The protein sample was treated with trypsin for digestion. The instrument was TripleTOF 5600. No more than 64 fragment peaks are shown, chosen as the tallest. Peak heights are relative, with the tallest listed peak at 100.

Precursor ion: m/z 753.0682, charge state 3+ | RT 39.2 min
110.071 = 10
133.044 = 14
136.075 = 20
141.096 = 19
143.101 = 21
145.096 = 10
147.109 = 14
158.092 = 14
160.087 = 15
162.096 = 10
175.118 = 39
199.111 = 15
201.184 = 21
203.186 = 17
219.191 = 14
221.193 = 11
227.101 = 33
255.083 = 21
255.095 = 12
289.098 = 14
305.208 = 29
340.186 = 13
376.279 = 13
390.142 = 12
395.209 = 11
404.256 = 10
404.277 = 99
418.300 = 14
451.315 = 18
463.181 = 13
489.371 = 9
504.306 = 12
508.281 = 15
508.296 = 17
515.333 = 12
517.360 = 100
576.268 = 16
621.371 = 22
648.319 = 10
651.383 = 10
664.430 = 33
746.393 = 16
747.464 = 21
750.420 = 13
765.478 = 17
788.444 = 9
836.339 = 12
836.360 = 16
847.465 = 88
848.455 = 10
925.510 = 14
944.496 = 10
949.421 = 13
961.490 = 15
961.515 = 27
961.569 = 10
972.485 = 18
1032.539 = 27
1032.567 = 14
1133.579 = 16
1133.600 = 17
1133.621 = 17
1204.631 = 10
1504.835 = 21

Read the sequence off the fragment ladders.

Converting the precursor at m/z 753.0682 (3+) to neutral mass gives 2256.183 Da.

Reading the y ions from the C-terminus, with water plus a proton (19.018) as the start:
y1 175.118: +156.100 = R
y3 395.209: +220.091 = a gap (could be G + Y, in either order)
y4 508.281: +113.072 = L/I
y5 621.371: +113.090 = L/I
y6 750.420: +129.049 = E
y7 847.465: +97.045 = P
y8 961.515: +114.050 = N
y9 1032.539: +71.024 = A
y10 1133.600: +101.061 = T
y11 1204.631: +71.031 = A
Step from the final y ion to the whole peptide (MH+): 1052.56 = an open gap

In the b series, reading runs from the N-terminus and begins at a proton (1.007):
b1 404.277: +403.270 = V with the terminal +304.21
b2 517.360: +113.083 = L/I
b3 664.430: +147.070 = F
b4 765.478: +101.048 = T
b5 925.510: +160.032 = C(+57.02)

Between the cleavages of b 925.510 and y 1204.631, by the precursor mass: 128.06 = Q

Sequence with mass gaps: (itraq8)-VLFTC(cam)QATANPELL{220.091}R. L stands for leucine or isoleucine, which have the same mass.

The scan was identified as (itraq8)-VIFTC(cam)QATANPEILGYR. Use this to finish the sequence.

GY accounts for the 220.091 gap (calc. 220.085).
Total: 2256.188 Da calculated, 2256.183 Da from the precursor.

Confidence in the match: very strong
Peak identities:
imm. C(cam): 133.044
imm. Y: 136.075
y1-17: 158.092
y1: 175.118
PE internal: 227.101
C(cam)Q internal: 289.098
PEI internal: 340.186
a1: 376.279
TC(cam)Q internal: 390.142
y3: 395.209
b1: 404.277
a2: 489.371
y4: 508.281
b2: 517.360
y5: 621.371
b3: 664.430
b4-18: 747.464
y6: 750.420
b4: 765.478
y7: 847.465
b5: 925.510
y8-17: 944.496
y8: 961.515
y9: 1032.539
y10: 1133.600
y11: 1204.631